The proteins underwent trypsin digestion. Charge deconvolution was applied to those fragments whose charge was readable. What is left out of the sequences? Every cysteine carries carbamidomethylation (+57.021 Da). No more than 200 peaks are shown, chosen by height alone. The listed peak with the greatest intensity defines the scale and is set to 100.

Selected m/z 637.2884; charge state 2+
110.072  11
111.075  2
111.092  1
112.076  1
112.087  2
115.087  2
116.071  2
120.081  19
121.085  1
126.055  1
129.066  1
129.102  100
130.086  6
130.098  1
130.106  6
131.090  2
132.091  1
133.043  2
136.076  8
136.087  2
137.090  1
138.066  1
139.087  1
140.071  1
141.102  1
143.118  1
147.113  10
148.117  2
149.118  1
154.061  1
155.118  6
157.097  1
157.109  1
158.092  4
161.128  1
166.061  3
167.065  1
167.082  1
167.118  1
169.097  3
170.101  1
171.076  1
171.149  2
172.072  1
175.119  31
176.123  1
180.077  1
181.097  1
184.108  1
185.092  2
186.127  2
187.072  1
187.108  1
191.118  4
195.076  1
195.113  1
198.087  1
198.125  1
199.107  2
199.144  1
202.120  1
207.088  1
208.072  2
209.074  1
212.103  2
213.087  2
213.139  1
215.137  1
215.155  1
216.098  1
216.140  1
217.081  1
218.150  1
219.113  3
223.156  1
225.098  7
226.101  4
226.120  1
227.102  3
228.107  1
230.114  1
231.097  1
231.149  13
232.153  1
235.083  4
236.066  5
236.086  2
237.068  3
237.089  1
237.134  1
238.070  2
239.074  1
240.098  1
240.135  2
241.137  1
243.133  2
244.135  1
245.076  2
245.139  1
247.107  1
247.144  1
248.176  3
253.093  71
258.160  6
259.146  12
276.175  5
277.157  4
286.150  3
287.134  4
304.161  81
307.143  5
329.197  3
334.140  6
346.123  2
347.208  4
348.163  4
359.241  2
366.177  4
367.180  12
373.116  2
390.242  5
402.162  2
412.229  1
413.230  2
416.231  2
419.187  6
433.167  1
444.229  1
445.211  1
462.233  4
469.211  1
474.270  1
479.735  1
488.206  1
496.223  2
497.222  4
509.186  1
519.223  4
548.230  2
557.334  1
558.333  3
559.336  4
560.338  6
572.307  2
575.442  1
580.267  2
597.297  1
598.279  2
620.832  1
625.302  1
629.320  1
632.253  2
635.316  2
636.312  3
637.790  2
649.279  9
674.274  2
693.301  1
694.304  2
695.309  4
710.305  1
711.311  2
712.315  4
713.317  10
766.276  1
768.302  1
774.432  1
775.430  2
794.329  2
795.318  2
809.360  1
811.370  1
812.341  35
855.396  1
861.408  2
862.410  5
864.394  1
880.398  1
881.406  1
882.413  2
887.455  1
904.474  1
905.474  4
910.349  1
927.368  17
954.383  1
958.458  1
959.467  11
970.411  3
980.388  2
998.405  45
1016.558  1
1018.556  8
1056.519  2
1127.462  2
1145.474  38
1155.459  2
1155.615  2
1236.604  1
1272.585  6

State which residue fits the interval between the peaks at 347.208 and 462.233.
Subtraction gives 115.025, which matches the residue mass of aspartate (D) (115.027).

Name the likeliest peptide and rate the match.
KFADYTEDER
Estimated confidence: almost certain

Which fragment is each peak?
y2: 304.16
y8: 998.41
y9: 1145.47
y6: 812.34
y1: 175.12
imm(F): 120.08
y7: 927.37
b2-17: 259.15
y5: 649.28
imm(Y): 136.08
b2-18: 258.16
int FAD: 334.14
y3: 419.19
b4: 462.23
y2-17: 287.13
b3: 347.21
y1-17: 158.09
int FA-28: 191.12
b3-18: 329.20
b8: 970.41
y2-18: 286.15
int FA: 219.11
a2: 248.18
int TE-18: 213.09
y8-18: 980.39
int TED: 346.12
y4: 548.23
y3-17: 402.16
int ED: 245.08
imm(R-17): 112.09
y9-18: 1127.46
y6-18: 794.33
y6-17: 795.32
y5-17: 632.25
b4-17: 445.21
int ED-28: 217.08
b5: 625.30
int TE: 231.10
int DYTE: 509.19
y1-18: 157.11
b4-18: 444.23
y7-17: 910.35
imm(F) isotope: 121.09
y1 isotope: 176.12
int AD: 187.07

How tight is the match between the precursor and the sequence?
From the calculated m/z, 637.2884, an error of 0.0 ppm follows.

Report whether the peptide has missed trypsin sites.
n = 1; after K1.

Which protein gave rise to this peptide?
SFRICE_025813 (LOC118264679, A0A2H1W9H6, Spodoptera frugiperda), residues 87 to 96.

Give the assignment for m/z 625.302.
That's b5 at m/z 625.302, in other words the first 5 residues (KFADY), charge 1+.